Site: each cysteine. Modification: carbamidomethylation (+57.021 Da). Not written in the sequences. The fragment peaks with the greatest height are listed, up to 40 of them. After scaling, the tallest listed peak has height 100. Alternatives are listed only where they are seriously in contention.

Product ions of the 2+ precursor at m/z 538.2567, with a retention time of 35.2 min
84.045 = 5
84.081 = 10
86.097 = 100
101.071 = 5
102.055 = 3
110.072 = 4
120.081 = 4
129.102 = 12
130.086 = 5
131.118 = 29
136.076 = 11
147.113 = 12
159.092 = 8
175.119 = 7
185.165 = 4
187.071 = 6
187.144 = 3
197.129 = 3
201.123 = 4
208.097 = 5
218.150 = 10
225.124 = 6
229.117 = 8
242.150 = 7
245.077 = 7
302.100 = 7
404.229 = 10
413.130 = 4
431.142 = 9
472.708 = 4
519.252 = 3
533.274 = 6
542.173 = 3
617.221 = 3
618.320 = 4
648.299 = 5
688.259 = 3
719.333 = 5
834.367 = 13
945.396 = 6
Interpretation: LQDADEWAK (near certain)
Molecular formula: C47H70N12O17
Calculated mass: 1074.4982 Da
Error: +0.6 ppm
Bond coverage: 7 of 8
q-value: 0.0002
Residues the ladder does not order: L1-Q2
Identified fragments:
84.045 = 5 [immonium E-H2O]
84.081 = 10 [immonium K-NH3]
86.097 = 100 [immonium L/I]
101.071 = 5 [immonium Q]
102.055 = 3 [immonium E]
110.072 = 4 [unknown]
120.081 = 4 [unknown]
129.102 = 12 [y1-H2O]
130.086 = 5 [y1-NH3]
131.118 = 29 [unknown]
136.076 = 11 [unknown]
147.113 = 12 [y1]
159.092 = 8 [immonium W]
175.119 = 7 [unknown]
185.165 = 4 [unknown]
187.071 = 6 [int DA]
187.144 = 3 [unknown]
197.129 = 3 [unknown]
201.123 = 4 [y2-NH3]
208.097 = 5 [unknown]
218.150 = 10 [y2]
225.124 = 6 [b2-NH3]
229.117 = 8 [unknown]
242.150 = 7 [b2]
245.077 = 7 [int DE]
302.100 = 7 [int DAD]
404.229 = 10 [y3]
413.130 = 4 [unknown]
431.142 = 9 [int DADE]
472.708 = 4 [y8-H2O^2+]
519.252 = 3 [unknown]
533.274 = 6 [y4]
542.173 = 3 [unknown]
617.221 = 3 [unknown]
618.320 = 4 [unknown]
648.299 = 5 [y5]
688.259 = 3 [unknown]
719.333 = 5 [y6]
834.367 = 13 [y7]
945.396 = 6 [y8-NH3]

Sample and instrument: Enzyme: trypsin. Spectra were recorded on Q Exactive using HCD fragmentation.